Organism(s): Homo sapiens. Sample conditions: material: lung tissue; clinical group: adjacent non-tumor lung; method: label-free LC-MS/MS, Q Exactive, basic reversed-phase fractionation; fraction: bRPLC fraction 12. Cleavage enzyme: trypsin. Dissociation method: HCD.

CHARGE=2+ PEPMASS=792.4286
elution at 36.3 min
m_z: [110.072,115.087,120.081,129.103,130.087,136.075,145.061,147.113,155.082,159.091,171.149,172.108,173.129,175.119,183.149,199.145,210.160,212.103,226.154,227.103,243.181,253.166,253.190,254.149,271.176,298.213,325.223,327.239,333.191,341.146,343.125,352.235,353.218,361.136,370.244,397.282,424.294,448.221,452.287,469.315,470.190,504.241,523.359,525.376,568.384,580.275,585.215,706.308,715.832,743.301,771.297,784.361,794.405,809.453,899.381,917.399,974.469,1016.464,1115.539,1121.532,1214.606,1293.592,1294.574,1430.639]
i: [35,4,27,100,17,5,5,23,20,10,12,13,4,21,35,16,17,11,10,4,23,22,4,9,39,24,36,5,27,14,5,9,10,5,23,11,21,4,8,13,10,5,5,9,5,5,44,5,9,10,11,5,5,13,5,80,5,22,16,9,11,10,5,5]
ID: (carb)-KVVVVVPNEEDWK
P(correct): 99%
Other candidates: nothing close
Formula: C72H114N18O22; Monoisotopic mass: 1582.8355 Da; Error: +4.5 ppm; Intensity explained: 68%; Backbone bonds with an ion: 10 of 12; From protein: Heterogeneous nuclear ribonucleoprotein U-like protein 2 (HNRNPUL2, Q1KMD3); Residues: 558-570; Precursor neutral mass: 1582.843 Da; Order not fixed by the main ion series: P7-N8
Fragment assignments: 147.113 y1; 333.191 y2; 448.221 y3; 706.308 y5; 917.399 y7; 1016.464 y8; 1115.539 y9; 1214.606 y10; 172.108 b1; 271.176 b2; 370.244 b3; 469.315 b4; 568.384 b5; 129.103 y1-H2O; 130.087 y1-NH3; 899.381 y7-H2O; 253.166 b2-H2O; 254.149 b2-NH3; 352.235 b3-H2O; 353.218 b3-NH3; 452.287 b4-NH3; 325.223 b6-H2O 2+; 243.181 a2; 171.149 internal-VV-CO; 199.145 internal-VV; 212.103 internal-PN; 298.213 internal-VVV; 341.146 internal-PNE; 397.282 internal-VVVV; 470.190 internal-PNEE; 585.215 internal-PNEED; 771.297 internal-PNEEDW; 159.091 Imm-W